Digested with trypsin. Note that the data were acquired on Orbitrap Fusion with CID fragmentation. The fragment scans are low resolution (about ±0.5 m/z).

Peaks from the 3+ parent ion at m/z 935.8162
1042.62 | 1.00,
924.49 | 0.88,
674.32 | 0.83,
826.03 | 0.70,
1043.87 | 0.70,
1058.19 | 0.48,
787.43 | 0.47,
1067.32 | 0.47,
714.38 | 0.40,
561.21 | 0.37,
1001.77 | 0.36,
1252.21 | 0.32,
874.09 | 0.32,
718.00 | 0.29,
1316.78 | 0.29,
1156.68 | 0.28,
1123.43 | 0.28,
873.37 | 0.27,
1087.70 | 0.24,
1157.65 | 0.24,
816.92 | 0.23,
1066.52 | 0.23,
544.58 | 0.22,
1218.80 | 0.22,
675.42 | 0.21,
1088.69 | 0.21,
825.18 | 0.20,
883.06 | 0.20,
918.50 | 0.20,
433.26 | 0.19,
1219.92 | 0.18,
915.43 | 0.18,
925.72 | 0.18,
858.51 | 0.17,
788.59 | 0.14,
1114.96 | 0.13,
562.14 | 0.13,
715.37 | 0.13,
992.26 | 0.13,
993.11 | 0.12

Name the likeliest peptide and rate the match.
[+229.1629]-VAVNTPLYMDTNTNPSAILQEER
Certainty: 99%

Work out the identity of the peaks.
433.26 (y3), 561.21 (y4), 674.32 (y5), 787.43 (y6), 858.51 (y7), 1042.62 (y9), 1156.68 (y10), 714.38 (b5), 924.49 (b7), 1087.70 (b8), 1218.80 (b9), 718.00 (b11 2+), 1066.52 (b18 2+), 1123.43 (b19 2+), 873.37 (b14-H2O 2+), 562.14 (y4 isotope), 675.42 (y5 isotope), 715.37 (b5 isotope), 788.59 (y6 isotope), 1088.69 (b8 isotope), 1157.65 (y10 isotope), 1219.92 (b9 isotope)